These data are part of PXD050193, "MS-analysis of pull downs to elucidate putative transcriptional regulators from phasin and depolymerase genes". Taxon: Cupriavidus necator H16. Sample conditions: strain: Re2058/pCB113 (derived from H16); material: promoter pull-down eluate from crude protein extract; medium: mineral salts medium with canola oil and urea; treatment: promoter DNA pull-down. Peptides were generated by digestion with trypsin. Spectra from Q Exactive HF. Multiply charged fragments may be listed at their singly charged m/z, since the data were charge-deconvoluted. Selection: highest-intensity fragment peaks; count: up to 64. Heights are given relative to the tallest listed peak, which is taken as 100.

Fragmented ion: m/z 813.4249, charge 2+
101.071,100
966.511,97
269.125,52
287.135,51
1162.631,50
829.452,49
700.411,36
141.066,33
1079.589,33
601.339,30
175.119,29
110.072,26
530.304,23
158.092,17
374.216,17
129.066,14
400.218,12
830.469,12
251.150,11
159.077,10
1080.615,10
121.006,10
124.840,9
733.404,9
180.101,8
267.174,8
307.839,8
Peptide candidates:
  GTQLM[Oxidation]LHEVAGVGAAR, very high, 99%
Modified residues: oxidation on M5 | Molecular formula: C68H116N22O22S | Calculated mass: 1624.8355 Da | Precursor error: -0.2 ppm | Share of listed intensity explained: 91% | Bond coverage: 11 of 15 | Source protein: Probable cytosol aminopeptidase (pepA, Q0K7F5) | Residues: 65-80 | Species: Cupriavidus necator | Observed mass: 1624.835 Da
Explained peaks: [(101.07, "imm. Q"), (110.07, "imm. H"), (129.07, "internal AG"), (141.07, "b2-H2O"), (158.09, "y1-NH3"), (159.08, "b2"), (175.12, "y1"), (251.15, "internal LH"), (269.13, "b3-H2O"), (287.14, "b3"), (374.22, "y4"), (400.22, "b4"), (530.30, "y6"), (601.34, "y7"), (700.41, "y8"), (733.40, "b7-CH4SO"), (829.45, "y9"), (966.51, "y10"), (1079.59, "y11"), (1162.63, "y12-CH4SO")]